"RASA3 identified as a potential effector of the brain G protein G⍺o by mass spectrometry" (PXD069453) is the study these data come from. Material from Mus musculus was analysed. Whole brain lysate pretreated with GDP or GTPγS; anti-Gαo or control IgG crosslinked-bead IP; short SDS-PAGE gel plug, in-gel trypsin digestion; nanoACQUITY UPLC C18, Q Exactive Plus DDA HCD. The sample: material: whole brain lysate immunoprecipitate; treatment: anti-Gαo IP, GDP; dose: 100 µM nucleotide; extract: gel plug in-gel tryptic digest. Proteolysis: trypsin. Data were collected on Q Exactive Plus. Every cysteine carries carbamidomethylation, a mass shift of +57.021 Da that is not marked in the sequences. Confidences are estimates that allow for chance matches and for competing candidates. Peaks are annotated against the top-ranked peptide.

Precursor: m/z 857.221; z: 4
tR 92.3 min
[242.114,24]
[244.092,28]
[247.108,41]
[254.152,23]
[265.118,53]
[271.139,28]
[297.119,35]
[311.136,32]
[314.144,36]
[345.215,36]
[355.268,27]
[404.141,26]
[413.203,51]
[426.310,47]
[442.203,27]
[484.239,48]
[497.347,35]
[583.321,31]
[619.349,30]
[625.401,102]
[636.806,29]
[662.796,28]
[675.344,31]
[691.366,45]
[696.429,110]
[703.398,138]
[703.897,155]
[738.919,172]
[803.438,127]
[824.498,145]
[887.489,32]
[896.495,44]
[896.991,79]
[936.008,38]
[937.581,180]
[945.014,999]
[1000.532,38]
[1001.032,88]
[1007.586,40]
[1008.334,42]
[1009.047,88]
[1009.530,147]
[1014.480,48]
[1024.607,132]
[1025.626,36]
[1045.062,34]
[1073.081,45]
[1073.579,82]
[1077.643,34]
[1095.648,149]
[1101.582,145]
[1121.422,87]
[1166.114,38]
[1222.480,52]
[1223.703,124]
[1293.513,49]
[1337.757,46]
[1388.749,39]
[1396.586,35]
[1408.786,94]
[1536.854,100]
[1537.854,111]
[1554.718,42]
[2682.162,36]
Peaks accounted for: 945.014: y18++, 937.581: b9, 738.919: y14++, 703.897: y13++ 13C, 1095.648: b11, 1101.582: y22++, 824.498: b8, 703.398: y13++, 1024.607: b10, 803.438: y15++, 1223.703: b12, 1537.854: b16 13C, 696.429: b7, 625.401: b6, 1536.854: b16, 1408.786: b15, 1009.047: y19++, 1073.579: y21++ 13C, 896.991: y17++ 13C, 413.203: internal-PSVE, 484.239: internal-PSVEA, 426.310: b4, 1337.757: b14, 1073.081: y21++, 896.495: y17++, 1007.586: b10-NH3, 1388.749: y13-NH3, 936.008: y18-H2O++, 1000.532: y30+++, 314.144: internal-AQGG, 497.347: b5, 1077.643: b11-H2O, 887.489: y8, 619.349: y11++, 271.139: internal-AAQ, 355.268: b3
Candidates:
#1 KILAAQAQLSAQGGAQPSVEAPAPPRPTATQLTR at M+1: 0.90
PTMs: none
Calculated monoisotopic mass: 3423.8586 Da
Cleavages seen: 20 of 33
Protein match: Mitochondrial glutamate carrier 1 (Slc25a22, Q9D6M3)
Stretches of unproven order: K1-L3, S18-V19, P22-A23, P24-R26, P27-R34